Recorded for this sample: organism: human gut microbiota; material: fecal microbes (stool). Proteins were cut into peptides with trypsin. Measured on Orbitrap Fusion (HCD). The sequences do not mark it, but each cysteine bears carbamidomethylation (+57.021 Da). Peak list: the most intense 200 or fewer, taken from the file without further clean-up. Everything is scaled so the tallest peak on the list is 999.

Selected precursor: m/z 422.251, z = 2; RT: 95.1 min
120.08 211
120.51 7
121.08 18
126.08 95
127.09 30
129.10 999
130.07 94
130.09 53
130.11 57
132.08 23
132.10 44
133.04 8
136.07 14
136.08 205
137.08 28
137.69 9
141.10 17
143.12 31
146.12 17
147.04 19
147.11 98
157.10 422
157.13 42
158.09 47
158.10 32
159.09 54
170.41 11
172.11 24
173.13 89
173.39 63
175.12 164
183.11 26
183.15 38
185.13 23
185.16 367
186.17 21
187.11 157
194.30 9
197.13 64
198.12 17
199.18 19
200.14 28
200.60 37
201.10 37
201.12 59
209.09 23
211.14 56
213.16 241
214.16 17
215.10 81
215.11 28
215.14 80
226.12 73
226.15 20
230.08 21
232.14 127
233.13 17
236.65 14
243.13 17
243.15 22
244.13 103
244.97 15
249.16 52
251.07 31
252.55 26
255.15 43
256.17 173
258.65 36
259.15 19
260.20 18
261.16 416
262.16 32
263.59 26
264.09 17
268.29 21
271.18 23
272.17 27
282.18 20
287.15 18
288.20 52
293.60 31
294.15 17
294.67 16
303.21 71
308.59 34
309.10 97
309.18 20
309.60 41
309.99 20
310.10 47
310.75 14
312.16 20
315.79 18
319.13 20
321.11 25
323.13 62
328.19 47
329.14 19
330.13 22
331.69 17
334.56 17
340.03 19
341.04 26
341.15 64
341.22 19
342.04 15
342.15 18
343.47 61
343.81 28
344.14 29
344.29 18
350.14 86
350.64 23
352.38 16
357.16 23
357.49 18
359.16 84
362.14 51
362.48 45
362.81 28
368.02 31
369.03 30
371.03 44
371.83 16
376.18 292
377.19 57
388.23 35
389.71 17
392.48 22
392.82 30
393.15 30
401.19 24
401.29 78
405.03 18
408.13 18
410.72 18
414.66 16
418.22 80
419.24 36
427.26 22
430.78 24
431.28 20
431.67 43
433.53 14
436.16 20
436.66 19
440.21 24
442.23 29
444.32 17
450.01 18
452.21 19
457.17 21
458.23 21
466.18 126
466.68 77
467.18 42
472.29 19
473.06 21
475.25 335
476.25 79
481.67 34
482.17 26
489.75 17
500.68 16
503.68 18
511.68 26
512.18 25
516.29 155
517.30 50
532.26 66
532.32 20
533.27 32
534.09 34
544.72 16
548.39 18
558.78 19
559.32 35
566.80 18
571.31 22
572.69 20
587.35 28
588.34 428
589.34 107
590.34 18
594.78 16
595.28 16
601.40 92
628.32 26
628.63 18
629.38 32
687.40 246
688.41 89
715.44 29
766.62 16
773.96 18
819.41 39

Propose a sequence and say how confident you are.
GVVIVDNK (very high)

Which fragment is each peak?
147.11 -> y1, 261.16 -> y2, 376.18 -> y3, 475.25 -> y4, 588.34 -> y5, 294.67 -> y5(2+), 687.40 -> y6, 157.10 -> b2, 256.17 -> b3, 130.09 -> y1-17, 243.15 -> y2-18, 244.13 -> y2-17, 359.16 -> y3-17, 458.23 -> y4-17, 571.31 -> y5-17, 129.10 -> a2, 185.16 -> int. VI-28, 187.11 -> int. VD-28, 213.16 -> int. VI, 215.10 -> int. VD, 230.08 -> int. DN, 328.19 -> int. IVD, 329.14 -> int. VDN, 427.26 -> int. VIVD, 442.23 -> int. IVDN, 130.11 -> a2 isotope, 158.10 -> b2 isotope, 186.17 -> int. VI-28 isotope, 214.16 -> int. VI isotope, 262.16 -> y2 isotope, 377.19 -> y3 isotope, 476.25 -> y4 isotope, 589.34 -> y5 isotope, 590.34 -> y5 2nd isotope, 688.41 -> y6 isotope

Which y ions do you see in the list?
y1, y2, y3, y4, y5 and y6.

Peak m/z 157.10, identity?
Assignment for m/z 157.10: b2, i.e. the first 2 residues (GV), charge 1+.